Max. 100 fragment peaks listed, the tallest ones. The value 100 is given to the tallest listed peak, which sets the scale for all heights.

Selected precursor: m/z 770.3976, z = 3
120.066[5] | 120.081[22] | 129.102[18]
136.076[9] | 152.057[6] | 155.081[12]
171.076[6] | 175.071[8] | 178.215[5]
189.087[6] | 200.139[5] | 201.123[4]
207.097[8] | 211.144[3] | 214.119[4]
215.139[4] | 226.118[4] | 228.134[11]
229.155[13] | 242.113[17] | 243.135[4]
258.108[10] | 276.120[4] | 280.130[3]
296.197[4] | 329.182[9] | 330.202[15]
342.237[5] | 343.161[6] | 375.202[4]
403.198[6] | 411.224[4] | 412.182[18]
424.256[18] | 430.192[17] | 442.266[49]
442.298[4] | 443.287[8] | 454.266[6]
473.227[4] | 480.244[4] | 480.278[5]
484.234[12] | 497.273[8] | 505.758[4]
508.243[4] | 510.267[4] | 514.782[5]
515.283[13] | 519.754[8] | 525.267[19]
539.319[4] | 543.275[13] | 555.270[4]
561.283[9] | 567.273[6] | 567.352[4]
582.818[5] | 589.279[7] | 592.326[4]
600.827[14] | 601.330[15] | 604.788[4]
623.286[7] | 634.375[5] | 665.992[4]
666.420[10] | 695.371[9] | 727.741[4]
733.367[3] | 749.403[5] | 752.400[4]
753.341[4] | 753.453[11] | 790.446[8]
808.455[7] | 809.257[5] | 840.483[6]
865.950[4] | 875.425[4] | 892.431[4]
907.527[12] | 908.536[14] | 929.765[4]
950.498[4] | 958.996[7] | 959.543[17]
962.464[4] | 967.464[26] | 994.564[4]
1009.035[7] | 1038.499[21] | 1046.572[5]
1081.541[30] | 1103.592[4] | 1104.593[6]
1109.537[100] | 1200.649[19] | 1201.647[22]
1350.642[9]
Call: FSFRVSQDAAPGSPLDKLVSST
Reliability: 99%
Other candidates: none in contention
Mods: none | Precursor mass error: +0.5 ppm | Backbone bonds with an ion: 11 of 21 | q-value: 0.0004 | Protein's organism: Homo sapiens | Precursor neutral mass: 2308.171 Da | Residues the ladder does not order: F1-D8, P14-L15, K17-L18, V19-S20
Matched peaks:
- 120.066: y_1 +T
- 207.097: y_2 +S
- 634.375: y_6
- 749.403: y_7 +D
- 375.202: y_7^2
- 959.543: y_9 +PL
- 480.278: y_9^2
- 1046.572: y_10 +S
- 1103.592: y_11 +G
- 1200.649: y_12 +P
- 600.827: y_12^2
- 967.464: b_8
- 484.234: b_8^2
- 1038.499: b_9 +A
- 519.754: b_9^2
- 1109.537: b_10 +A
- 555.270: b_10^2
- 1350.642: b_13 +PGS
- 958.996: b_18^2
- 189.087: y_2-18
- 276.120: y_3-18
- 514.782: y_10-18^2
- 1081.541: a_10
- 226.118: int(APG)
- 242.113: int(PGS)
- 258.108: int(DAA)
- 430.192: int(VSQD)
- 454.266: int(PLDK)
- 567.273: int(PGSPLD)
- 567.352: int(PLDKL)
- 666.420: int(PLDKLV)
- 120.081: imm F
- 601.330: y_12^2 iso1
- 1104.593: y_11 iso1
- 1201.647: y_12 iso1

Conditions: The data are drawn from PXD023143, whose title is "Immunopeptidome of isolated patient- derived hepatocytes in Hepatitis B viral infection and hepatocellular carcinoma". Organism of origin: Homo sapiens. Sample conditions: extract: HLA-I bound peptides (immunoprecipitation). Protease treatment was omitted before the peptides were measured. Instrument: Orbitrap Fusion Lumos; fragmentation: HCD.